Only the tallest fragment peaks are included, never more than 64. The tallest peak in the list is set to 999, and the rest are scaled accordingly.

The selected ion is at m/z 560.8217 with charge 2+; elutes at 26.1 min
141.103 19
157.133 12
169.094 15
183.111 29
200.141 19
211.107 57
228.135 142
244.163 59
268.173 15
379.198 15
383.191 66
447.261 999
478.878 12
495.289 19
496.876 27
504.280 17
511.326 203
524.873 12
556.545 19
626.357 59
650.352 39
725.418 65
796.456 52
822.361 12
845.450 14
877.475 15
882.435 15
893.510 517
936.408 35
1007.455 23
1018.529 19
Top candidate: LNPAVDPGLPK
Assignment confidence: 0.99
Next best: n/a
Modified residues: none; Molecular formula: C51H85N13O15; Calculated mass: 1119.6288 Da; Precursor mass error: +0.0 ppm; Matched intensity: 88%; Backbone bonds with an ion: 7 of 10; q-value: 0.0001; Protein match: Carboxylesterase 13 (CEY00_Acc07380, A0A2R6RBZ0); Protein positions: 218-228; Taxon: Actinidia chinensis; Neutral mass: 1119.629 Da; Order not shown by the fragments: P7-L9, P10-K11
Labelled peaks:
244.163  y2+
511.326  y5+
626.357  y6+
725.418  y7+
796.456  y8+
893.510  y9+
447.261  y9++
504.280  y10++
228.135  b2+
495.289  b5+
877.475  b9+
211.107  b2-NH3+
379.198  b4-NH3+
200.141  a2+
383.191  int. PAVD

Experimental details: The sample was obtained from Actinidia chinensis. EVs pelleted by ultracentrifugation (100000 g) from germination medium, lysed in RIPA, S-trap trypsin digestion, RP-HPLC (C18 microflow) on TripleTOF 6600+, data-dependent acquisition (Top 30). Experimental condition: material: extracellular vesicles from pollen; treatment: germinated pollen; medium: germination medium (10% sucrose, boric acid, calcium nitrate). For digestion, trypsin was used. MS used: TripleTOF 6600.